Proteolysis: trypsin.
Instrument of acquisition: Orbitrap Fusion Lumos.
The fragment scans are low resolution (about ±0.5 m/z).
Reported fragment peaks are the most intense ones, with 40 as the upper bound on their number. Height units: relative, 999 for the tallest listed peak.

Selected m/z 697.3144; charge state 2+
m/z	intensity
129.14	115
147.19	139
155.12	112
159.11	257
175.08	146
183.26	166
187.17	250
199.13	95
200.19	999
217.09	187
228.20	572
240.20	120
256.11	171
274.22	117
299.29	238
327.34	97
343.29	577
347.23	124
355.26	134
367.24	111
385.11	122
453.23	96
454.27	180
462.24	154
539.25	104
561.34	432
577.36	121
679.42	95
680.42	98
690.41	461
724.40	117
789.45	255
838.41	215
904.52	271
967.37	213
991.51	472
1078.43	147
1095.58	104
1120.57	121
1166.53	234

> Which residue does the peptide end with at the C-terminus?
Residue: lysine (K).

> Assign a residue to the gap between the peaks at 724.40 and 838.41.
A residue mass of 114.04, that of asparagine (N), matches the observed gap of 114.01.

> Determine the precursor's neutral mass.
The value is 1392.614 Da, the product of (m/z − 1.00728) and 2.

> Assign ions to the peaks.
- y1, 147.19
- y3, 347.23
- y4, 462.24
- y5, 577.36
- y6, 724.40
- y7, 838.41
- y8, 967.37
- y9, 1095.58
- y10, 1166.53
- b2, 228.20
- b3, 299.29
- y1-H2O, 129.14
- y9-NH3, 1078.43
- b5-NH3, 539.25
- a2, 200.19
- a7, 789.45

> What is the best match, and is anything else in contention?
NLAQENFDDAEK
Posterior probability: 99%

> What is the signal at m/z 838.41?
Peak m/z 838.41 -> y7: the last 7 residues (NFDDAEK), charge 1+.

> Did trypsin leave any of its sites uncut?
Count: 0.

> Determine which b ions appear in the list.
b2 and b3.